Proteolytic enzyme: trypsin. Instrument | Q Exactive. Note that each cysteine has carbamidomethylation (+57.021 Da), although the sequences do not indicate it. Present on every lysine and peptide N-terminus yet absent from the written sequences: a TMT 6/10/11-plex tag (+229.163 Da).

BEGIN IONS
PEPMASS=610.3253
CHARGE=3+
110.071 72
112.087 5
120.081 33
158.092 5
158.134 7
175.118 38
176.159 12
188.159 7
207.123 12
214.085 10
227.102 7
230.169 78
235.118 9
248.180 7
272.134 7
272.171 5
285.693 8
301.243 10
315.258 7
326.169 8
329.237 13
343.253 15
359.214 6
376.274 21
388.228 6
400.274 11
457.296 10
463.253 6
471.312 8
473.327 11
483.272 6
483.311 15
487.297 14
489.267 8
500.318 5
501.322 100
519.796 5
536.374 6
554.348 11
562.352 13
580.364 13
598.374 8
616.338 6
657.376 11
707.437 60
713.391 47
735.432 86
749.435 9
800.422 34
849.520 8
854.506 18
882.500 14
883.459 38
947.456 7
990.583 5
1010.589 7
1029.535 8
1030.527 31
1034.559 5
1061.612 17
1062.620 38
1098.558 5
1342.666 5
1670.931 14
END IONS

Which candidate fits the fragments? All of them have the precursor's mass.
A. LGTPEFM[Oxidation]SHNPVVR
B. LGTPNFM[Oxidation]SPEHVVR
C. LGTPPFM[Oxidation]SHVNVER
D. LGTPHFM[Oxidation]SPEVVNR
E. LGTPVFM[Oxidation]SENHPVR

D - LGTPHFM[Oxidation]SPEVVNR.

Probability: 99%
Labelled peaks:
- imm(H), 110.071
- imm(R-17), 112.087
- imm(F), 120.081
- y1-17, 158.092
- y1, 175.118
- internal PH-28, 207.123
- internal PE, 227.102
- intact tag, 230.169
- internal PH, 235.118
- y2-17, 272.134
- a1, 315.258
- internal PEV, 326.169
- b1, 343.253
- b5-18^2, 359.214
- y3, 388.228
- b2, 400.274
- a3, 473.327
- b3-18, 483.311
- y4, 487.297
- b3, 501.322
- b4-18, 580.364
- b4, 598.374
- y5, 616.338
- a5, 707.437
- y6, 713.391
- b5, 735.432
- y7, 800.422
- a6, 854.506
- b6, 882.500
- y8-64, 883.459
- y8, 947.456
- b7, 1029.535
- y9-64, 1030.527
- b8-18, 1098.558
- b10, 1342.666